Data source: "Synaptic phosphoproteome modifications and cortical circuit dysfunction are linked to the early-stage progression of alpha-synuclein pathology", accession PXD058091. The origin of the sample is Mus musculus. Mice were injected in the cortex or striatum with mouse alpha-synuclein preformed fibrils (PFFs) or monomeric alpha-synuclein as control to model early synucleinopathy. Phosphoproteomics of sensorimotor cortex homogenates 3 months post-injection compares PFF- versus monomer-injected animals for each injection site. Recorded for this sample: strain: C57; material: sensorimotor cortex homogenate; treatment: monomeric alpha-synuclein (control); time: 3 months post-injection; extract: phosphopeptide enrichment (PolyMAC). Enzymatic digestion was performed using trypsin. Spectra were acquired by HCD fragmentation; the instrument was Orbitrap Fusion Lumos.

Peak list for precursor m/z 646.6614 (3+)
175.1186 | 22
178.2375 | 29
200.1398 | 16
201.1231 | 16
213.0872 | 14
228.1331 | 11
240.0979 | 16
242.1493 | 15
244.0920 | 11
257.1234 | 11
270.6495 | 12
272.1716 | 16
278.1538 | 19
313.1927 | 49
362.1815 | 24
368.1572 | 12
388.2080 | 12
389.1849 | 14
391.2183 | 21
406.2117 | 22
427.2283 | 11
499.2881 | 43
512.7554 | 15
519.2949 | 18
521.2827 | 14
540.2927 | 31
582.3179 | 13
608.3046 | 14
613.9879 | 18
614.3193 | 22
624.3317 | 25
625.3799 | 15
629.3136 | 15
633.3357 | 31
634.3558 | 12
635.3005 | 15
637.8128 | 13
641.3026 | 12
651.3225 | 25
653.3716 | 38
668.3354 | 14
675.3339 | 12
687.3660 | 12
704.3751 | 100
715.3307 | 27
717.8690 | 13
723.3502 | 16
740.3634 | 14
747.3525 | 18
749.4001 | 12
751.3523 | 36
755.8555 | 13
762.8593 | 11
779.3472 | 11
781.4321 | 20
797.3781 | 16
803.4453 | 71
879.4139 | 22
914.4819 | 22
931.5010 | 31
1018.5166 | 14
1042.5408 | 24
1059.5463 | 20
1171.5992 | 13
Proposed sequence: RKDS(+79.97)AIQQQVANLQMK - 99%
Monoisotopic mass: 1936.9554 Da
Precursor mass error: +3.6 ppm
Backbone bonds with an ion: 9 of 15
From protein: Cytoplasmic dynein 1 heavy chain 1 (Dync1h1, Q9JHU4)
Assignments: 704.3751 y6; 803.4453 y7; 653.3716 b6-H3PO4; 751.3523 b6; 931.5010 y8; 633.3357 y5; 540.2927 b5-H3PO4; 1042.5408 y9-NH3; 914.4819 y8-NH3; 406.2117 y3; 879.4139 b7; 391.2183 b7-H3PO4^2; 781.4321 b7-H3PO4; 1059.5463 y9; 278.1538 y2; 519.2949 y4; 200.1398 int(QV-CO); 723.3502 a6; 242.1493 int(IQ); 389.1849 y3-NH3; 270.6495 b5-H3PO4^2; 228.1331 int(QV); 427.2283 int(QQVA); 257.1234 int(QQ)